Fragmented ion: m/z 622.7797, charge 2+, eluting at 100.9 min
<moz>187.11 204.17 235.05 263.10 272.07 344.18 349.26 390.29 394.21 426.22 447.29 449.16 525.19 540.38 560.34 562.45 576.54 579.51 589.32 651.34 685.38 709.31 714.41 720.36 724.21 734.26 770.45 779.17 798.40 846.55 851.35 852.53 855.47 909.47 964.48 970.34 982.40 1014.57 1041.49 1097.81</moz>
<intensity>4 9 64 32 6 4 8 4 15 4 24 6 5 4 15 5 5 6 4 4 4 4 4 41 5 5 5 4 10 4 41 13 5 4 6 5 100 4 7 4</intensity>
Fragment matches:
204.17  y2
390.29  y4
447.29  y5
560.34  y6
720.36  y7
851.35  y8
426.22  y8++
982.40  y9
263.10  b2
394.21  b3
525.19  b4
685.38  b5
798.40  b6
855.47  b7
1041.49  b9
187.11  y2-NH3
964.48  y9-H2O
235.05  a2
770.45  a6
852.53  y8 13C
Likeliest peptide: YVMMC(cam)IGADGK (confidence 99%)
PTMs: carbamidomethylation on C5
Error: +3.9 ppm
Bonds covered: 7 of 10
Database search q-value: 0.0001
Order not fixed by the main ion series: Y1-V2, A8-D9, G10-K11

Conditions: Origin (species): Leishmania donovani. The sample: strain: HU3; material: promastigote cells; time: mid-logarithmic growth phase; medium: RPMI with 10% fetal bovine serum and hemin. The proteins had been digested by trypsin. Spectrometer: LTQ Orbitrap Velos. Fragment tolerance: 0.5 m/z.